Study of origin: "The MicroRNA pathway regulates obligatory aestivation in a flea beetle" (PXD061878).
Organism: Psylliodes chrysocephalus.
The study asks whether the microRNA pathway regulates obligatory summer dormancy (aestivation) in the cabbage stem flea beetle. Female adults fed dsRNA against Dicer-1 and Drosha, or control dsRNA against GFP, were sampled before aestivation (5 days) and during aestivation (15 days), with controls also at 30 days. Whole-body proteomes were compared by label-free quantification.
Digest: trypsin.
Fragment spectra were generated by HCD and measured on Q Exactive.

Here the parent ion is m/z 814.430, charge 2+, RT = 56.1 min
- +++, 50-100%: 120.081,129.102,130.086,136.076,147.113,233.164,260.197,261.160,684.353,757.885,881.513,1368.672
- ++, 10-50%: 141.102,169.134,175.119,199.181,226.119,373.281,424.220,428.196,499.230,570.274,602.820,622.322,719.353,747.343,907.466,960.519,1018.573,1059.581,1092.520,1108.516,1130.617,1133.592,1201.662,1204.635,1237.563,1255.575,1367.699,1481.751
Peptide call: IFYADHPFTYLIK
Certainty: 0.99
Modified residues: none
Intensity explained: 80%
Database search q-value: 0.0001
Species: Psylliodes chrysocephalus
Measured neutral mass: 1626.845 Da
Ions assigned:
| m/z | ion |
|---|---|
| 147.113 | y1 +K |
| 260.197 | y2 +I |
| 373.281 | y3 +L |
| 881.513 | y7 |
| 1018.573 | y8 +H |
| 1133.592 | y9 +D |
| 1204.635 | y10 +A |
| 602.820 | y10^2 |
| 1367.699 | y11 +Y |
| 684.353 | y11^2 |
| 757.885 | y12^2 +F |
| 261.160 | b2 +IF |
| 424.220 | b3 +Y |
| 747.343 | b6 +ADH |
| 1092.520 | b9 +PFT |
| 1255.575 | b10 +Y |
| 1368.672 | b11 +L |
| 1481.751 | b12 +I |
| 129.102 | y1-H2O |
| 130.086 | y1-NH3 |
| 1237.563 | b10-H2O |
| 233.164 | a2 |
| 719.353 | a6 |
| 622.322 | internal PFTYL |
| 120.081 | imm. F |
| 136.076 | imm. Y |